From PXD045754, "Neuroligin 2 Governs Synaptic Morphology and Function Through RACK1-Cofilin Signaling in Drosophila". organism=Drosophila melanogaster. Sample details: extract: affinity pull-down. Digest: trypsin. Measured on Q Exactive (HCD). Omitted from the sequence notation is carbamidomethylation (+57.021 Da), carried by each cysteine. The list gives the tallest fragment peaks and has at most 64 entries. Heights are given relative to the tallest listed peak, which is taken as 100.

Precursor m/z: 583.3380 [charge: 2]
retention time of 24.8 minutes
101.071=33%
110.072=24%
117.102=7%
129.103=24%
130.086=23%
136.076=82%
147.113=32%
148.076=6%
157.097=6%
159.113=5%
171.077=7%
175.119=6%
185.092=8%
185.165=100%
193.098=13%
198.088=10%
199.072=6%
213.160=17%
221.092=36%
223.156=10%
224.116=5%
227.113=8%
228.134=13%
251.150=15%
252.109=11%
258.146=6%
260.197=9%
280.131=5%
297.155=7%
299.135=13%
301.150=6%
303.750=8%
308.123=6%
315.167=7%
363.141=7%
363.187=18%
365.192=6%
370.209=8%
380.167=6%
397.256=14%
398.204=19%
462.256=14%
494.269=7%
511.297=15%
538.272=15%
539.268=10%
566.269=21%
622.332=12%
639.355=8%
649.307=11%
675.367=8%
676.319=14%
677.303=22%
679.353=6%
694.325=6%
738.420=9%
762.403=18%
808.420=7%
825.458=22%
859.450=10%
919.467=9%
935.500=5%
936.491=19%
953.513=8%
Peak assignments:
147.113 → y1 +K
260.197 → y2 +I
397.256 → y3 +H
511.297 → y4 +N
639.355 → y5 +Q
738.420 → y6 +V
825.458 → y7 +S
953.513 → y8 +Q
213.160 → b2 +LV
129.103 → y1-H2O
130.086 → y1-NH3
494.269 → y4-NH3
622.332 → y5-NH3
808.420 → y7-NH3
935.500 → y8-H2O
936.491 → y8-NH3
185.165 → a2
297.155 → VQS-H2O internal
315.167 → VQS internal
365.192 → NHI internal
380.167 → QNH internal
101.071 → Q immonium
110.072 → H immonium
Interpretation: LVQSVQNHIK
ID confidence: 99%
Elemental formula: C51H88N16O15 | Calculated mass: 1164.6615 Da | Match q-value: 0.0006 | Source protein: Thioredoxin reductase 1, mitochondrial (Trxr1, P91938) | Residues: 204-213 | Observed mass: 1164.661 Da | Order not fixed by the main ion series: L1-V2